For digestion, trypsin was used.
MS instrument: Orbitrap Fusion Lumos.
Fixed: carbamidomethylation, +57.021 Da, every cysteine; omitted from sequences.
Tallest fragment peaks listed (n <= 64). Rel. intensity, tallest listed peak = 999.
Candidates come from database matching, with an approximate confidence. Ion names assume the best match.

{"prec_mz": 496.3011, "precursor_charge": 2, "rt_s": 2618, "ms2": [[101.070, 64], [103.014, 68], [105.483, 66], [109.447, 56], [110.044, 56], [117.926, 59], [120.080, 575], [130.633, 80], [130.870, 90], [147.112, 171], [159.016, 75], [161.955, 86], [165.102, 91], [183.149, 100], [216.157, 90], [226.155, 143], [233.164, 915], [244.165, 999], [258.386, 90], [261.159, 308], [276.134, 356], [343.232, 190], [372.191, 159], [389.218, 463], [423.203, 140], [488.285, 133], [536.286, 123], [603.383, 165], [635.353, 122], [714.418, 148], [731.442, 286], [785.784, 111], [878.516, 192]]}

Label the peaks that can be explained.
147.112 is y_1 | 244.165 is y_2 | 343.232 is y_3 | 603.383 is y_5 | 731.442 is y_6 | 878.516 is y_7 | 261.159 is b_2 | 389.218 is b_3 | 536.286 is b_4 | 226.155 is y_2-H2O | 714.418 is y_6-NH3 | 372.191 is b_3-NH3 | 233.164 is a_2 | 276.134 is FQ internal | 423.203 is FQF internal | 488.285 is QFLV internal | 101.070 is immonium Q | 120.080 is immonium F

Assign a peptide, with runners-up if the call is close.
IFQFLVPK (0.99)

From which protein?
Phosphate transport regulator (Fjoh_2577, A5FGR1), residues 6 to 13.